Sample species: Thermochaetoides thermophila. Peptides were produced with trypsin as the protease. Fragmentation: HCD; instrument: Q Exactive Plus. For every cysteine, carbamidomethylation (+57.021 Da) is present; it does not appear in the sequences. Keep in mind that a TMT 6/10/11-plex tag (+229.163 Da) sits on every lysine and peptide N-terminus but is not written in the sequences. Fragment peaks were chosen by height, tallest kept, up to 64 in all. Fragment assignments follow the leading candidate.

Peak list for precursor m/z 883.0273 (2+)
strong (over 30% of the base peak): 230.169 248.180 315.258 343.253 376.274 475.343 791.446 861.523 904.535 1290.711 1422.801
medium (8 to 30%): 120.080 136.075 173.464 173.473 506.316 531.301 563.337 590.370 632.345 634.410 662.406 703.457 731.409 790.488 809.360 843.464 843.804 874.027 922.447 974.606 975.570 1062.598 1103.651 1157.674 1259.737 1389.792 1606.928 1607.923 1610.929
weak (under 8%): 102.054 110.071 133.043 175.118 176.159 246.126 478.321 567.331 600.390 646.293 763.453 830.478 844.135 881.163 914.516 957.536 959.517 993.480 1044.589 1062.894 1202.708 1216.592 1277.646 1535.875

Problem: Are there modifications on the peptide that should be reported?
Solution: Nope.

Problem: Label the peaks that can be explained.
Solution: 376.27 -> y1, 475.34 -> y2, 590.37 -> y3, 703.46 -> y4, 790.49 -> y5, 861.52 -> y6, 974.61 -> y7, 1103.65 -> y8, 1202.71 -> y9, 1259.74 -> y10, 1422.80 -> y11, 343.25 -> b1, 506.32 -> b2, 563.34 -> b3, 662.41 -> b4, 791.45 -> b5, 904.54 -> b6, 975.57 -> b7, 1062.60 -> b8, 1290.71 -> b10, 1389.79 -> b11, 1044.59 -> b8-18, 1157.67 -> b9-18, 315.26 -> a1, 478.32 -> a2, 634.41 -> a4, 763.45 -> a5, 874.03 -> precursor-18^2+, 102.05 -> immonium E, 136.08 -> immonium Y, 230.17 -> tag ion

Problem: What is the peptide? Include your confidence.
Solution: IYGVEIASIDVK
Confidence: almost certain
Other possibilities: n/a